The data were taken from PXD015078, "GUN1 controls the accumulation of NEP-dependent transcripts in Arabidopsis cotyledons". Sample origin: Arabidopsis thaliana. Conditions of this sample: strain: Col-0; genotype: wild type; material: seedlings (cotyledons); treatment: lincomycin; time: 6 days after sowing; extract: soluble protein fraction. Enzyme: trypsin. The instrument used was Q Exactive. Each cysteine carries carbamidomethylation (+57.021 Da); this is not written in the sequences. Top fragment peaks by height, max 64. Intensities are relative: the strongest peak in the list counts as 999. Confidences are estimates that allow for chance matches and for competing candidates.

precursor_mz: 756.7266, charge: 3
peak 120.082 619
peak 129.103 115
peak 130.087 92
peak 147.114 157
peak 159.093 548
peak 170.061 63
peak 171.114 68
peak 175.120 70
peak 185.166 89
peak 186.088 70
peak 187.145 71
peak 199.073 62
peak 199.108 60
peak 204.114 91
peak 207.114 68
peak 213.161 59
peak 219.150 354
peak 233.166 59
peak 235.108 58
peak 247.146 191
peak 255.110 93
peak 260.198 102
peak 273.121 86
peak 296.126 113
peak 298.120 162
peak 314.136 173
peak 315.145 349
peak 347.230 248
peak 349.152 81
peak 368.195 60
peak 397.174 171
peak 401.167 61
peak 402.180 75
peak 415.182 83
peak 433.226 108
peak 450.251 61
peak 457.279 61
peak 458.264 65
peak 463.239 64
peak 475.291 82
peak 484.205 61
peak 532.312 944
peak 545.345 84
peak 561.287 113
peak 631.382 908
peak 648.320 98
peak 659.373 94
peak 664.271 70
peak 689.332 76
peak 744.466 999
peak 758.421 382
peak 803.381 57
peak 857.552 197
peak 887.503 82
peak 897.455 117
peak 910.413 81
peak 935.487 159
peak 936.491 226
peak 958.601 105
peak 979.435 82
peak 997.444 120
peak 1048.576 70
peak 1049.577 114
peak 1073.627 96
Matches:
- FVWQSFDSPTDTLLVGQSLK (0.99)
PTMs: none | Molecular formula: C105H158N24O32 | Mass error: +4.7 ppm | Backbone bonds with an ion: 16 of 19 | Residues the ladder does not order: F1-V2, F6-D7, P9-T10
Identified fragments:
y1: 147.114
y2: 260.198
y3: 347.230
y4: 475.291
y5: 532.312
y6: 631.382
y7: 744.466
y8: 857.552
y9: 958.601
y10: 1073.627
b2: 247.146
b3: 433.226
b4: 561.287
b5: 648.320
b7: 910.413
b8: 997.444
y1-H2O: 129.103
y1-NH3: 130.087
y4-H2O: 457.279
y4-NH3: 458.264
b8-H2O: 979.435
a2: 219.150
PT-CO internal: 171.114
LV-CO internal: 185.166
GQ internal: 186.088
PT internal: 199.108
SF-CO internal: 207.114
LV internal: 213.161
SF internal: 235.108
GQS-H2O internal: 255.110
GQS internal: 273.121
PTD-H2O internal: 296.126
PTD internal: 314.136
WQ internal: 315.145
DSPT internal: 401.167
WQS internal: 402.180
PTDT internal: 415.182
imm F: 120.082
imm W: 159.093